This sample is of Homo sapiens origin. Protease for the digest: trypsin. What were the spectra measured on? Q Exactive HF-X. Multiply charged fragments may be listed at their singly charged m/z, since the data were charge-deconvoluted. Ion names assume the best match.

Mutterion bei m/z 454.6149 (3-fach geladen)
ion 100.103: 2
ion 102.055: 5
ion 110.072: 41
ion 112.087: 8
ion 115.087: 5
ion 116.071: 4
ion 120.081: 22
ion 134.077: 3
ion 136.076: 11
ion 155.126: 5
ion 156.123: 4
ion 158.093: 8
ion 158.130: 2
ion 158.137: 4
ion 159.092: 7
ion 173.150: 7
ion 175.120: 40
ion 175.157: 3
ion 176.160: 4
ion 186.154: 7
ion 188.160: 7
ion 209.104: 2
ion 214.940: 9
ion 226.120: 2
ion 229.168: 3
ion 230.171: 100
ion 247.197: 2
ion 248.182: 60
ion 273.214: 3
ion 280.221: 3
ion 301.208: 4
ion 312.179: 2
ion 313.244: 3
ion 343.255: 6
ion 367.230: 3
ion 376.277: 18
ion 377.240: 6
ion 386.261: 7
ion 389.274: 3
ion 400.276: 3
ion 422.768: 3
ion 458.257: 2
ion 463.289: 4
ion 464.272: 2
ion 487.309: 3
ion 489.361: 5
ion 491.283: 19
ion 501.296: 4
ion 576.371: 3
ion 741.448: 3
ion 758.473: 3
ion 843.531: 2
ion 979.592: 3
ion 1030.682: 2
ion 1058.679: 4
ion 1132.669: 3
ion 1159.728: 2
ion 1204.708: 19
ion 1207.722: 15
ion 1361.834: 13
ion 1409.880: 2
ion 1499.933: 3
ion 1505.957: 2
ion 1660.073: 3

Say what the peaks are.
102.055 E immonium | 112.087 R-NH3 immonium | 120.081 F immonium | 158.093 y1-NH3 | 175.120 y1 | 230.171 whole tag | 377.240 b1 | 463.289 a2 | 491.283 b2 | 576.371 a3 | 741.448 y4-NH3 | 758.473 y4 | 1030.682 a5 | 1058.679 b5 | 1361.834 prec

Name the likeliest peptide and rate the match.
- [TMT6plex]-FNLPK[TMT6plex]ER [fairly confident, 95%]

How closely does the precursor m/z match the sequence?
Theoretical m/z = 454.6150, thus error = -0.3 ppm.

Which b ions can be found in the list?
b1, b2 and b5.

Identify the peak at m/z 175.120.
At m/z 175.120 the ion is y1, which denotes the last residue (R), charge 1+.